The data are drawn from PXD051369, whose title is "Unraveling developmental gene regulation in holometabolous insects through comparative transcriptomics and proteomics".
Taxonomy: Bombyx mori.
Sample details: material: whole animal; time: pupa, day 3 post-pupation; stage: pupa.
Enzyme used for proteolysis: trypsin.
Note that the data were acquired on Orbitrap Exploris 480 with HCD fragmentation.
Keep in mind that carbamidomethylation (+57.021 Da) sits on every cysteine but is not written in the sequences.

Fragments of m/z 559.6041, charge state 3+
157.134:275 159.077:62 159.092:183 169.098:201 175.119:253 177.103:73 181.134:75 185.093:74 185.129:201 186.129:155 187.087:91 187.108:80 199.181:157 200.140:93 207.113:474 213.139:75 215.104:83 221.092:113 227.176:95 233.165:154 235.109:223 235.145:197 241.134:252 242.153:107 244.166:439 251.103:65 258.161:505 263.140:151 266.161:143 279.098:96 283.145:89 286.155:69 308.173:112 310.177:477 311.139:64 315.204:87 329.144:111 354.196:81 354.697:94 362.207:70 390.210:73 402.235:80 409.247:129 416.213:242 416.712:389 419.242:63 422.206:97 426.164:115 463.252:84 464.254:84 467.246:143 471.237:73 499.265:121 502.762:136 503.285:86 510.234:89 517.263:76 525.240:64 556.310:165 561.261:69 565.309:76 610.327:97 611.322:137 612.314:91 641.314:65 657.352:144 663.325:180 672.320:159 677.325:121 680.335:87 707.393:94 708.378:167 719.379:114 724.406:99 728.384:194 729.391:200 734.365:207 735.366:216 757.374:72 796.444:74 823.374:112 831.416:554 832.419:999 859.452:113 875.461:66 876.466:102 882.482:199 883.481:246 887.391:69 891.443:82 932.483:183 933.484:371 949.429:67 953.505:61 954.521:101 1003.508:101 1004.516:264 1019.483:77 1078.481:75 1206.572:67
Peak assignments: y2 +YK (310.18), y3 +V (409.25), y4 +F (556.31), y5 +Y (719.38), y7 +N(+0.98)D (949.43), y8 +E (1078.48), y9 +K (1206.57), y10++ +H (672.32), y12++ +GI (757.37), b2 +YG (221.09), b4 +IH (471.24), b6 +KE (728.38), b7++ +N(+0.98) (422.21)
Sequences that fit:
1. YGIHKEN(+0.98)DYFVYK, good
Formula: C80H109N17O23; Precursor mass error: +1.3 ppm; Explained intensity: 12%; Cleavages seen: 11 of 12; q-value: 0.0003; Observed mass: 1675.790 Da